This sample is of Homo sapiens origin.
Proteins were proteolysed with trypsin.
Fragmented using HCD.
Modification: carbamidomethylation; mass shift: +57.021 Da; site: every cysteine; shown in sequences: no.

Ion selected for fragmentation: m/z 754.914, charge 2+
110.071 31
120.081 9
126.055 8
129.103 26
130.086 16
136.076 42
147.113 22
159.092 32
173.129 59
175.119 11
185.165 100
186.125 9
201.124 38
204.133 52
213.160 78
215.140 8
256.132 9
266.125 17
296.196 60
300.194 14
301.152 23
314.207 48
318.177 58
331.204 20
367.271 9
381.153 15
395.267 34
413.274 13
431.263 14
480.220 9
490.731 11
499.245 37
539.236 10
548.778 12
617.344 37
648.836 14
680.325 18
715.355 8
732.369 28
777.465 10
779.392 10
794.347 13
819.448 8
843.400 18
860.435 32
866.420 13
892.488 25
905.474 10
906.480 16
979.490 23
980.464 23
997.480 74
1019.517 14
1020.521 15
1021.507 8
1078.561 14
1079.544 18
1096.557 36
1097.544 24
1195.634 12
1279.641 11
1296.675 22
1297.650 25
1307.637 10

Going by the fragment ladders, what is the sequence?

Charge 2+ and m/z 754.914 put the neutral mass of the precursor at 1507.813 Da.

y series (read from the C-terminus; start 19.018, water plus a proton):
y1 147.113: +128.095 = K
y2 204.133: +57.020 = G
y3 318.177: +114.044 = N
y4 431.263: +113.086 = L/I
y5 617.344: +186.081 = W
y6 732.369: +115.025 = D
y7 860.435: +128.066 = Q
y8 997.480: +137.045 = H
y9 1096.557: +99.077 = V
y10 1195.634: +99.077 = V
y11 1296.675: +101.041 = T
Step from the last y ion to MH+: 212.15 = a gap consistent with L/I + V

With a proton (1.007) as the starting point, the b ladder from the N-terminus reads:
b2 213.160: +212.153 = a gap consistent with L/I + V
b3 314.207: +101.047 = T
b4 413.274: +99.067 = V
b ion 777.465: +364.191 = unidentified residues
b ion 892.488: +115.023 = D
b ion 1078.561: +186.073 = W

So far the sequence reads [gap 212.153]TVVHQDWLNGK, with masses in place of the unread parts. L is written for L/I.

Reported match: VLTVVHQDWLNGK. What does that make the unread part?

Gap 212.153 -> VL (212.152)
Peptide mass: 1507.815 Da (calculated).

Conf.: almost certain
Ion assignments:
a2 185.165
b2 213.160
y8 997.480
b3-H2O 296.196
internal TV-CO 173.129
y3 318.177
y2 204.133
b3 314.207
internal TV 201.124
y8^2 499.245
y5 617.344
y9 1096.557
b4-H2O 395.267
y7 860.435
W immonium 159.092
H immonium 110.071
y6 732.369
y1-H2O 129.103
b8 892.488
y3-NH3 301.152
y8-H2O 979.490
y8-NH3 980.464
y11 1296.675
y1 147.113
y7-NH3 843.400
y9-NH3 1079.544
internal HQ 266.125
y1-NH3 130.086
internal HQD 381.153
y4 431.263
internal TVV 300.194
y11^2 648.836
b9 1078.561
b4 413.274
y10 1195.634
y9^2 548.778
y8-NH3^2 490.731
y11-NH3 1279.641
b7 777.465
internal VHQD 480.220
y2-H2O 186.125
y6-NH3 715.355
internal LT 215.140